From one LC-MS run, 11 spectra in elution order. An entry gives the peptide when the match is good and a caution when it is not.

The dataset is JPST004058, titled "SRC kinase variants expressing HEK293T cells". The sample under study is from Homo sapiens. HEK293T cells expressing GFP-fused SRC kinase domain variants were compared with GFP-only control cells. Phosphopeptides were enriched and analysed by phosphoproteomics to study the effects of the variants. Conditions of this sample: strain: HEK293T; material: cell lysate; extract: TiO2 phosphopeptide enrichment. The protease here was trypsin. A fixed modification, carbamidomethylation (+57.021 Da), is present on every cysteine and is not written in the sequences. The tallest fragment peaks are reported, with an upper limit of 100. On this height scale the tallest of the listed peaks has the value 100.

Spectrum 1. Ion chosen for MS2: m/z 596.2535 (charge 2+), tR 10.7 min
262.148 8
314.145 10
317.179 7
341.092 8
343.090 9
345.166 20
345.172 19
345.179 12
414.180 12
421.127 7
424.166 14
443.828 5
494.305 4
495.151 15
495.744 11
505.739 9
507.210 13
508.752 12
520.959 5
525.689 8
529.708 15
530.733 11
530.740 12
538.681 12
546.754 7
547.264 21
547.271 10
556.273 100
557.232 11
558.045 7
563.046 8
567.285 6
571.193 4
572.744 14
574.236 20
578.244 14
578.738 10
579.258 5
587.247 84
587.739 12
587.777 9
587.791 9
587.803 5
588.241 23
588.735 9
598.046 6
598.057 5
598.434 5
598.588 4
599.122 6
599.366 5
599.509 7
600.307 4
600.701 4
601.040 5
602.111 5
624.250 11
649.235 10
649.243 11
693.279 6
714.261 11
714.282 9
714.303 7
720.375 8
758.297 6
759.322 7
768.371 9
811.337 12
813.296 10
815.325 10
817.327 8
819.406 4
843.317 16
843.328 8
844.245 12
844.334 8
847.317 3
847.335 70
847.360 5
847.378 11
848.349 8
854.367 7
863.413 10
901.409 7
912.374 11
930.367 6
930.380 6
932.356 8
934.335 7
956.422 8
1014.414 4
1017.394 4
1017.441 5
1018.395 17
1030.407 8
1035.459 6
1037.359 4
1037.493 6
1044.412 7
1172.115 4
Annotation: y2 +SR at 262.148, y5 +Y(+79.97)GS at 649.235, y7 +PT at 847.335, y7++ at 424.166, y9++ +GR at 530.733, b3 +MGR at 345.172, b7 at 843.317, b8 +S at 930.367, b9 +S at 1017.394, a3 at 317.179, a7 at 815.325, parent-H3PO4++ at 547.264, parent-H2O++ at 587.247, parent-NH3++ at 587.739
Proposed peptide: MGRPTY(+79.97)GSSR - near certain
Mods: phosphorylation on Y6 | Molecular formula: C45H75N16O18PS | Share of listed intensity explained: 26% | Neutral mass: 1190.492 Da | Termini: one end was not made by the enzyme | Residues the ladder does not order: G2-R3, P4-T5, Y6-G7

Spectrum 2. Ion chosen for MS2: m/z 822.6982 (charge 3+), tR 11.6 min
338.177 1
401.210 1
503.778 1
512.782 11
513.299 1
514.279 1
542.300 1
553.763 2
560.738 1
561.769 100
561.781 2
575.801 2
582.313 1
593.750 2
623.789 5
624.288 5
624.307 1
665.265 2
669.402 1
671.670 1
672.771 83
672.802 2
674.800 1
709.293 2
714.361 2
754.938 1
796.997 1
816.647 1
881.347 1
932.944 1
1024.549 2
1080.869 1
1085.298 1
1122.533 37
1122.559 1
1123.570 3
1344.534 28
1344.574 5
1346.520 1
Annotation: no assignments
Proposed peptide: unidentified
Neutral mass: 2465.073 Da

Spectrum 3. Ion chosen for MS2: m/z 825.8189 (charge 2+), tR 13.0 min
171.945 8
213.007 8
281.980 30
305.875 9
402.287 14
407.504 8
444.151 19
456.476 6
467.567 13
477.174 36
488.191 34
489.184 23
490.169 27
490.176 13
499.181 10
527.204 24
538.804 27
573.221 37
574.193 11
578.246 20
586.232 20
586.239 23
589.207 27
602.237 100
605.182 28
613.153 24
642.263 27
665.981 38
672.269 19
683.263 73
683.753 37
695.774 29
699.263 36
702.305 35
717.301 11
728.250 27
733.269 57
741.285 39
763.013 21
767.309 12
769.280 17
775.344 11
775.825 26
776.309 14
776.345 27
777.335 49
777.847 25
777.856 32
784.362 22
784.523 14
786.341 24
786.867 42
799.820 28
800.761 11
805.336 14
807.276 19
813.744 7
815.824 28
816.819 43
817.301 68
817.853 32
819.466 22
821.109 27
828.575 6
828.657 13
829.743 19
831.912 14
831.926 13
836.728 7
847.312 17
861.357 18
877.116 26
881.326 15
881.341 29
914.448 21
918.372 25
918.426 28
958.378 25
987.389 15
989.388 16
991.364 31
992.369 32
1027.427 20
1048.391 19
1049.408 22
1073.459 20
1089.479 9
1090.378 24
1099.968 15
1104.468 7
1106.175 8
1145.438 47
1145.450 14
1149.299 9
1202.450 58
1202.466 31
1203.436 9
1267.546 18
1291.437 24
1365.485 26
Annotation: y5 at 589.207, y7 +SG at 733.269, y9 +GG at 847.312, y11 +GS at 991.364, y12 +G at 1048.391, y13 +P at 1145.438, y13++ at 573.221, y14 +G at 1202.466, y15++ +Y at 683.263, b9 at 717.301, b11 +SG at 861.357, b12 +G at 918.372, b6-H2O at 488.191, b7-NH3 at 586.232, b8-H2O at 642.263, b13-H2O at 987.389, parent-H2O++ at 816.819, parent-NH3++ at 817.301, y11 isotope at 992.369
Proposed peptide: GGGNYGPGGSGGSGGY(+79.97)GGR - near certain
Mods: phosphorylation on Y16 | Molecular formula: C63H92N23O28P | Share of listed intensity explained: 26% | Neutral mass: 1649.623 Da | Termini: one end was not made by the enzyme | Residues the ladder does not order: G1-N4, S13-G14, G15-R19

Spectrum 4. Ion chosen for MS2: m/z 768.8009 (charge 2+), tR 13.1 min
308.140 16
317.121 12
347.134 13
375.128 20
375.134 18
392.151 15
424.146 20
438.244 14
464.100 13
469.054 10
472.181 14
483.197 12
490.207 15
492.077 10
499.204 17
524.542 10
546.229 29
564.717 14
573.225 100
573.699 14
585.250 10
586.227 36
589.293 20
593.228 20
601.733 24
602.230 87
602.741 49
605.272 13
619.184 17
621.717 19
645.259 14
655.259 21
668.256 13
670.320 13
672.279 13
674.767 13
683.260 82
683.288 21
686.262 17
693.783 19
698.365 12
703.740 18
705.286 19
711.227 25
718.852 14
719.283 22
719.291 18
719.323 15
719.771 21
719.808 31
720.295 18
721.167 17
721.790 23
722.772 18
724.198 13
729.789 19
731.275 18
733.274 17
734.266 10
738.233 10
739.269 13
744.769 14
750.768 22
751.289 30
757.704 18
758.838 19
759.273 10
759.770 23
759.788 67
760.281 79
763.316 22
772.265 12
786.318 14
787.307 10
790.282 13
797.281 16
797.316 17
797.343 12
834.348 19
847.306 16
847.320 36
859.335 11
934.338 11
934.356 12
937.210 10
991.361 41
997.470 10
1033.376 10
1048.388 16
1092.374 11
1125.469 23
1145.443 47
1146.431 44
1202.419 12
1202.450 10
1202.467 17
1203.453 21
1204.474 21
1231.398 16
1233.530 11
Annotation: y7 at 733.274, y8 +G at 790.282, y9 +G at 847.306, y10 +S at 934.338, y11 +G at 991.361, y12 +G at 1048.388, y13 +P at 1145.443, y13++ at 573.225, y14 +G at 1202.467, y14++ at 601.733, y15++ +Y at 683.260, b4 at 392.151, b6 +PG at 546.229, y8-H2O at 772.265, y13-NH3++ at 564.717, y14-NH3++ at 593.228, y16-H2O++ at 731.275, b3-H2O at 317.121, b4-NH3 at 375.128, b5-NH3 at 472.181, b7-H2O at 585.250, b7-NH3 at 586.227, b8-H2O at 672.279, b10-H2O at 786.318, b10-NH3 at 787.307, b14-NH3 at 1231.398, parent-H3PO4++ at 719.808, parent-H2O++ at 759.788, parent-NH3++ at 760.281
Proposed peptide: GNYGPGGSGGSGGY(+79.97)GGR - near certain
Mods: phosphorylation on Y14 | Molecular formula: C59H86N21O26P | Share of listed intensity explained: 39% | Neutral mass: 1535.587 Da | Termini: one end was not made by the enzyme | Residues the ladder does not order: G1-N2, S11-R17

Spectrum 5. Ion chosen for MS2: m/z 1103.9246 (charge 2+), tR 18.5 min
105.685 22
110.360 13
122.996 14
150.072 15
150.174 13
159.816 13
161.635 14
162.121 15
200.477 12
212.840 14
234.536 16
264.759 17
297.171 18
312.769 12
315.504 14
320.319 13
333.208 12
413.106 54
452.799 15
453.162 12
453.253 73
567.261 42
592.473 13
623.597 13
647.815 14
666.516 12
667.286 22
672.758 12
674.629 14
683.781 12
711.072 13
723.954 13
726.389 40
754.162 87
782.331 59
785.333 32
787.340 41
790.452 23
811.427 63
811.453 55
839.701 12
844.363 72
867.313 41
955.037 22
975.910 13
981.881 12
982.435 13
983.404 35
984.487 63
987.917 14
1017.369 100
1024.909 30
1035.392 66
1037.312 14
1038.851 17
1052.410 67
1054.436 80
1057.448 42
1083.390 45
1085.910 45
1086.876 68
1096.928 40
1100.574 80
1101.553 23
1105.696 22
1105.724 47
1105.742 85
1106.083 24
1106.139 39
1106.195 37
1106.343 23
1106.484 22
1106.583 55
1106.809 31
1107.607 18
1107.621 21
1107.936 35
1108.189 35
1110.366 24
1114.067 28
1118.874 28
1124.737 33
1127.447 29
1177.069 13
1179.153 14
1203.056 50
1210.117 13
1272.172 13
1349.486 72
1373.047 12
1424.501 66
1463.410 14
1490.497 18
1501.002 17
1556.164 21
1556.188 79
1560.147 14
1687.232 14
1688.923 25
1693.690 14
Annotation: y5 at 567.261, y9 at 1052.410, y15 at 1424.501, b6 at 667.286, b7 +D at 782.331, b10 +GGS at 983.404, y14-H2O at 1349.486, parent-H3PO4++ at 1054.436
Proposed peptide: HQGGWTDGGSGGGGGY(+79.97)QDGGYR with an M+1 precursor - long shot; HQGGWTDGGSGGGGGYQDGGY(+79.97)R with an M+1 precursor - long shot
Neutral mass: 2205.835 Da (M+1 peak)

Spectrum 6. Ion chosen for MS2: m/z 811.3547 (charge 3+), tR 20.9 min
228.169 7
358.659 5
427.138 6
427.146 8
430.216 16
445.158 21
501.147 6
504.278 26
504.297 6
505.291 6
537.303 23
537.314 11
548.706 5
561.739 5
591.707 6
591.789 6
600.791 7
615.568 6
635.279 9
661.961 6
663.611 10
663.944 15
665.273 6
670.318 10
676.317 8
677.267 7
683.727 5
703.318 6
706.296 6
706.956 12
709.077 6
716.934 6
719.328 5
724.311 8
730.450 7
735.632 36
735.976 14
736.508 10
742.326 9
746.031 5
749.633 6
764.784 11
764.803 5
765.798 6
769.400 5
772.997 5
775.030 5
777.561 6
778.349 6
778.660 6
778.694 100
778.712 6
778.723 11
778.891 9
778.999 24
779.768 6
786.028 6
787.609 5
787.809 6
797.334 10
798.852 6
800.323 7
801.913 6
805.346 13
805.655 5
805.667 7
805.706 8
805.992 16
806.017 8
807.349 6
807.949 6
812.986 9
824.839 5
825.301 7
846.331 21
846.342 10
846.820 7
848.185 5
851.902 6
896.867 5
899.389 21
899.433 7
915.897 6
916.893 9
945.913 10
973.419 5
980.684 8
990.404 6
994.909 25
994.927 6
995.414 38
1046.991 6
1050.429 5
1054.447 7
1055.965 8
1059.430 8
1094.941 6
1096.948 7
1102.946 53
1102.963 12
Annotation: y4 at 504.278, y15++ at 899.389, y18++ +PET(+79.97) at 1102.946, y18+++ at 735.632, b2 +VK at 228.169, b5 +PET(+79.97) at 635.279, b10++ at 600.791, b14++ at 824.839, b18++ at 1094.941, b5-H3PO4 at 537.303, b10-H2O++ at 591.789, b16-H3PO4++ at 915.897, parent-H3PO4+++ at 778.694, parent-H2O+++ at 805.346, parent-NH3+++ at 805.667
Proposed peptide: VKPET(+79.97)PPRQSHS(+79.97)GSIS(+79.97)PYPK - long shot; VKPET(+79.97)PPRQS(+79.97)HSGSIS(+79.97)PYPK - long shot; VKPET(+79.97)PPRQS(+79.97)HS(+79.97)GSISPYPK - long shot; VKPET(+79.97)PPRQSHS(+79.97)GS(+79.97)ISPYPK - long shot
Neutral mass: 2431.042 Da

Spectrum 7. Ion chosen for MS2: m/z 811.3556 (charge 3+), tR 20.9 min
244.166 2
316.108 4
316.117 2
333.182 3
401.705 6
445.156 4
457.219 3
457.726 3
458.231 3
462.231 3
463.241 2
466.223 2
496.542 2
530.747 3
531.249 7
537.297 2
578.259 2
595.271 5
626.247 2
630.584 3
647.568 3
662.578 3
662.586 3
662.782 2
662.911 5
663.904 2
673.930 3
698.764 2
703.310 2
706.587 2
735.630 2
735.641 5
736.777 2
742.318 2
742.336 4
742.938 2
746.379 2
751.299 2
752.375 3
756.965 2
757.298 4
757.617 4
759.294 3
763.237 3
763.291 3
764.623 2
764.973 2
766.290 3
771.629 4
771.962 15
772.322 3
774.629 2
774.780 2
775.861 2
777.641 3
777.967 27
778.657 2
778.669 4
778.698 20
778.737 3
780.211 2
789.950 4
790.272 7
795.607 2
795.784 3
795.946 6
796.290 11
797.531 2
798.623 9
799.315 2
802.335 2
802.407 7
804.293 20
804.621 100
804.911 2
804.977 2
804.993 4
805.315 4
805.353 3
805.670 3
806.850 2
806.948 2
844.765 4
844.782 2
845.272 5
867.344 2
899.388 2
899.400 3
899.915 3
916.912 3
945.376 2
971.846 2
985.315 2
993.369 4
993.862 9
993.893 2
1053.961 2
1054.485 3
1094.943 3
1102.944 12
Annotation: no assignments
Proposed peptide: no reliable match
Neutral mass: 2431.045 Da

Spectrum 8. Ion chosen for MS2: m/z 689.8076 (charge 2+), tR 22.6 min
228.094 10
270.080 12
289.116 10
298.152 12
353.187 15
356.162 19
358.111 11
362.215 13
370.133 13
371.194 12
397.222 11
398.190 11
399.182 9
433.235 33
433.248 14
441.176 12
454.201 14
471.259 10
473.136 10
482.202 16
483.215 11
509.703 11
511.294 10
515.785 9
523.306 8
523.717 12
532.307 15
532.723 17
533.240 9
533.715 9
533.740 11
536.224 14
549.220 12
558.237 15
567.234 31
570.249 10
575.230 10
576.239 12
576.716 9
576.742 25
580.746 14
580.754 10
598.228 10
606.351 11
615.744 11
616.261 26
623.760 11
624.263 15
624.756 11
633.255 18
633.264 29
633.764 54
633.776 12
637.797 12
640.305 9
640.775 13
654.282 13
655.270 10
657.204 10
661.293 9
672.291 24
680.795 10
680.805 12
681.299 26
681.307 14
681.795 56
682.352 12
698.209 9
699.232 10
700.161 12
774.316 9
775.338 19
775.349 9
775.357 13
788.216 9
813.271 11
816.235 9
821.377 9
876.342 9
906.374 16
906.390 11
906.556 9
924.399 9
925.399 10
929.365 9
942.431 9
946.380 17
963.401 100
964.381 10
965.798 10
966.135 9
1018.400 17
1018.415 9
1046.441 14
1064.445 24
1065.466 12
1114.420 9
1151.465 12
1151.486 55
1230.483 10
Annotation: y4 at 433.235, y5 +V at 532.307, y6 +Y(+79.97) at 775.338, y7 +M at 906.374, y8 +G at 963.401, y8++ at 482.202, y9 +T at 1064.445, y9++ at 532.723, y10 +S at 1151.486, y10++ at 576.239, y11++ +N at 633.264, b8 at 946.380, y9-H2O at 1046.441, y9-H2O++ at 523.717, y10-H2O++ at 567.234, y11-H2O++ at 624.263, y11-NH3++ at 624.756, b4-NH3 at 399.182, b10-NH3 at 1114.420, parent-H2O++ at 680.805, parent-NH3++ at 681.299, parent-H2O++ isotope at 681.307
Proposed peptide: LNSTGMY(+79.97)VANTK - near certain
Mods: phosphorylation on Y7 | Molecular formula: C55H92N15O22PS | Share of listed intensity explained: 34% | Neutral mass: 1377.601 Da | Residues the ladder does not order: A9-K12

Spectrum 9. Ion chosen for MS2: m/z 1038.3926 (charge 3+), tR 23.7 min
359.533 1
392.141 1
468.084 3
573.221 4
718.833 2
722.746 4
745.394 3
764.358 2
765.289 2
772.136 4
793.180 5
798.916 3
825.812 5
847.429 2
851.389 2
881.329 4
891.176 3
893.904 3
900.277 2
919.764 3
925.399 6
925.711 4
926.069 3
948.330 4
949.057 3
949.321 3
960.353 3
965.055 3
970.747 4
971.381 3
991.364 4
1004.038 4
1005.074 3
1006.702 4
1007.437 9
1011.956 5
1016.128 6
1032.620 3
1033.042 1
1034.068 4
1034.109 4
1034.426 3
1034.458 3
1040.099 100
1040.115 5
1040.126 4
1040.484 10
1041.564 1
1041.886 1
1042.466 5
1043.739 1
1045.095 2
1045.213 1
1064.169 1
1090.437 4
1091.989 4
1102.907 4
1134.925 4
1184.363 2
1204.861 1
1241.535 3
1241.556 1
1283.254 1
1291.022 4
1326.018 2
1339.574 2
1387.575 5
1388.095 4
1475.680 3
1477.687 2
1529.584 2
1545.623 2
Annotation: y11 at 991.364, y19++ at 825.812, y30++ at 1387.575, b11++ at 573.221
Proposed peptide: S(+79.97)GNFGGSRNMGGPYGGGNYGPGGSGGS(+79.97)GGYGGR with an M+1 precursor - long shot; S(+79.97)GNFGGSRNMGGPYGGGNYGPGGS(+79.97)GGSGGYGGR with an M+1 precursor - long shot; S(+79.97)GN(+0.98)FGGSRNMGGPYGGGNYGPGGSGGSGGY(+79.97)GGR - long shot
Neutral mass: 3112.156 Da (M+1 peak)

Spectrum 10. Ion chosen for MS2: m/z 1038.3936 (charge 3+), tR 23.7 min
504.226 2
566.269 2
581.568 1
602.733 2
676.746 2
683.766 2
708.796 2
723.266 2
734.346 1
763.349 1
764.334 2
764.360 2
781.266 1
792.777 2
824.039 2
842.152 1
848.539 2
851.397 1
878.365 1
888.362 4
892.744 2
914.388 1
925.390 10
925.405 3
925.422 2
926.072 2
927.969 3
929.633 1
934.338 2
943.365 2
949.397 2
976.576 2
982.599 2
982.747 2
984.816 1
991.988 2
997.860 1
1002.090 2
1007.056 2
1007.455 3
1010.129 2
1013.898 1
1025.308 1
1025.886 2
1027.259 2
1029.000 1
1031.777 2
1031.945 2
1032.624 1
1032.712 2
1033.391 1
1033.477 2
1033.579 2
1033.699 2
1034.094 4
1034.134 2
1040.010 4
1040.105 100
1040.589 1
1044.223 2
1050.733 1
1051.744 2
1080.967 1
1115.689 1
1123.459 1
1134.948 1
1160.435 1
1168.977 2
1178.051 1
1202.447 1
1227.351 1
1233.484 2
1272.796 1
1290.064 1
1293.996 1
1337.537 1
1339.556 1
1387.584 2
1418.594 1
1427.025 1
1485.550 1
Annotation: y6 at 566.269, y10 at 934.338, y14 at 1202.447, y30++ at 1387.584, b21++ at 1033.391, b14-H2O++ at 723.266, parent-NH3+++ at 1032.712
Proposed peptide: S(+79.97)GN(+0.98)FGGSRNMGGPYGGGNYGPGGSGGS(+79.97)GGYGGR - long shot; S(+79.97)GNFGGSRNMGGPYGGGN(+0.98)YGPGGSGGS(+79.97)GGYGGR - long shot; S(+79.97)GNFGGSRN(+0.98)MGGPYGGGNYGPGGSGGS(+79.97)GGYGGR - long shot; SGNFGGSRNMGGPYGGGNY(+79.97)GPGGS(+79.97)GGSGGYGGR with an M+1 precursor - long shot
Neutral mass: 3112.159 Da

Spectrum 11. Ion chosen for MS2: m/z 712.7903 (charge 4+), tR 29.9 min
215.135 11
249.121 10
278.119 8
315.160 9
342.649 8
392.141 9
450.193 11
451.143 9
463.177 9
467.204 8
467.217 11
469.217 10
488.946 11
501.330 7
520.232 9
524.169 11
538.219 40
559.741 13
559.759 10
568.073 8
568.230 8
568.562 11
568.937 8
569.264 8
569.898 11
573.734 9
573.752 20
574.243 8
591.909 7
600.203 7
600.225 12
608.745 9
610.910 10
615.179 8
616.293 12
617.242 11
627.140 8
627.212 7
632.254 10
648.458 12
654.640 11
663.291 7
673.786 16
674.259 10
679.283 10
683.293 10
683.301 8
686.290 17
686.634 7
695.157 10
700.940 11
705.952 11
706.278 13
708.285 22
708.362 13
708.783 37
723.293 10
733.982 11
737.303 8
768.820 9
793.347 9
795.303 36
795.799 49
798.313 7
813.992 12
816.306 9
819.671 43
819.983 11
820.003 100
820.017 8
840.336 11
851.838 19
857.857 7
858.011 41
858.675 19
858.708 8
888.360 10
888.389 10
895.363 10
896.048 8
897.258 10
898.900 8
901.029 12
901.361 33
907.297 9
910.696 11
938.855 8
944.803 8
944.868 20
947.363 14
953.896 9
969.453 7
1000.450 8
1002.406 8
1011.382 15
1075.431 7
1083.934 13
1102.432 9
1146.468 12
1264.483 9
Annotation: y4 at 520.232, y5 +Y at 683.293, y6 +D at 798.313, y11++ at 673.786, y12++ +Y(+79.97) at 795.303, y13++ +I at 851.838, y13+++ at 568.230, y14+++ +A at 591.909, y15++ +D at 944.868, y18++ +DAE at 1102.432, y20+++ +PR at 819.671, y21+++ +D at 858.011, y22+++ +E at 901.029, b3 +FED at 392.141, b9 at 1075.431, b9++ at 538.219, b10 +A at 1146.468, b10++ at 573.734, b15+++ at 610.910, a2 at 249.121, parent-H2O++++ at 708.285, internal N(+0.98)GYD at 451.143, internal PRDAE at 569.264, y13+++ isotope at 568.562, y12++ isotope at 795.799, y20+++ isotope at 820.003, y22+++ isotope at 901.361
Proposed peptide: FEDPRDAEDAIY(+79.97)GRN(+0.98)GYDYGQCR - toss-up
Neutral mass: 2847.132 Da